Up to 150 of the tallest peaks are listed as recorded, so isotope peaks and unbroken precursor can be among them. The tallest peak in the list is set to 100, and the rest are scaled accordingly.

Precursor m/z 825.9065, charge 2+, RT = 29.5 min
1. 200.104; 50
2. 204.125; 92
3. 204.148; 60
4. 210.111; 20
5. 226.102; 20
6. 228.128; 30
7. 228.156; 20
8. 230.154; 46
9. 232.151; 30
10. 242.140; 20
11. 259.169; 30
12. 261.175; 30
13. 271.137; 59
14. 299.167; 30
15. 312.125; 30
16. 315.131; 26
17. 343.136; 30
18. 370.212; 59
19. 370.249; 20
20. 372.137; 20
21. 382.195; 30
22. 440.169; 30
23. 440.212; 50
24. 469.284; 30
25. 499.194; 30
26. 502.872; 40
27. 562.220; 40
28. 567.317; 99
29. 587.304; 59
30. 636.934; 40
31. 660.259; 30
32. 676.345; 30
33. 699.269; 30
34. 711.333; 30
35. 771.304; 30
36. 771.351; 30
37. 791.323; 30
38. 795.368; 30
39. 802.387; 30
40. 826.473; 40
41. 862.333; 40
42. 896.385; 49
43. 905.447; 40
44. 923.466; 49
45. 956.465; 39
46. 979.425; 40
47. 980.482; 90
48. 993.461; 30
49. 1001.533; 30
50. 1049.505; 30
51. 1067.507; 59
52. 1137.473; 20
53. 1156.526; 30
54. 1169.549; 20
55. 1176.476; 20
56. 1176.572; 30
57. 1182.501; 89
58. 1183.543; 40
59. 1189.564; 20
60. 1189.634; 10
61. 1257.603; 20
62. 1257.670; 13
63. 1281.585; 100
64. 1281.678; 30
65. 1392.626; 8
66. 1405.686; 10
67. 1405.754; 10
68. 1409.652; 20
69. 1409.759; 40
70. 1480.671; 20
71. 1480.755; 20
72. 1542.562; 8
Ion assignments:
y2+ 204.125
b3+ 242.140
internal-AAQ 271.137
internal-AQV 299.167
b4+ 370.212
b5+ 469.284
y5+ 567.317
b8-NH3+ 711.333
y8-H2O+ 905.447
y8+ 923.466
y9+ 980.482
y10-H2O+ 1049.505
y10+ 1067.507
y11+ 1182.501
y12+ 1281.585
y13-NH3+ 1392.626
y13+ 1409.652
y14+ 1480.671
Rank 1: VAAQVDSGPC[Carbamidomethyl]VTYVGK
Estimated probability: 0.99
Competing matches: -
PTMs: carbamidomethylation on C10; Monoisotopic mass: 1649.8083 Da; Precursor mass error: -6.0 ppm; Intensity explained: 36%; Organism: Corchorus olitorius; Neutral mass: 1649.798 Da

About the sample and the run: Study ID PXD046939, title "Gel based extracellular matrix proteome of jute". Taxon: Corchorus olitorius. Digestion enzyme: trypsin. Instrument | TripleTOF 6600.